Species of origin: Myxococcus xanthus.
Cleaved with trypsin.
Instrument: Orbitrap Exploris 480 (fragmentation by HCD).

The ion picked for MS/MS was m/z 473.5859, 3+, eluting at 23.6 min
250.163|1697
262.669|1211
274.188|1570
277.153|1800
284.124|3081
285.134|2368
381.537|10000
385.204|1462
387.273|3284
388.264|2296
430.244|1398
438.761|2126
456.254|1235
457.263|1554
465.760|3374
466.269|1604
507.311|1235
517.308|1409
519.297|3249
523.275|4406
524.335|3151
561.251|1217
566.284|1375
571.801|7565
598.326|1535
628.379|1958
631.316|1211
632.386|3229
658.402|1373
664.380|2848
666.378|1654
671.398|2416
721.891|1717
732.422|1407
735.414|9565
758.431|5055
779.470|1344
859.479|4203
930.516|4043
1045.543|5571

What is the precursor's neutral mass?
1417.736 Da, found by subtracting 1.00728 from the m/z and multiplying the difference by 3.

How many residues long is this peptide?
The peptide has 12 residues.

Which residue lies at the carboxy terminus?
Arginine, R.

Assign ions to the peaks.
274.188	y2
387.273	y3
524.335	y4
262.669	y4(2+)
671.398	y5
758.431	y6
859.479	y7
430.244	y7(2+)
930.516	y8
465.760	y8(2+)
1045.543	y9
523.275	y9(2+)
571.801	y10(2+)
381.537	y10(3+)
277.153	b2
284.124	int(PDA)
285.134	int(FH)

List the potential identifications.
LYPDATSFHLVR
Confidence in the match: high, 99%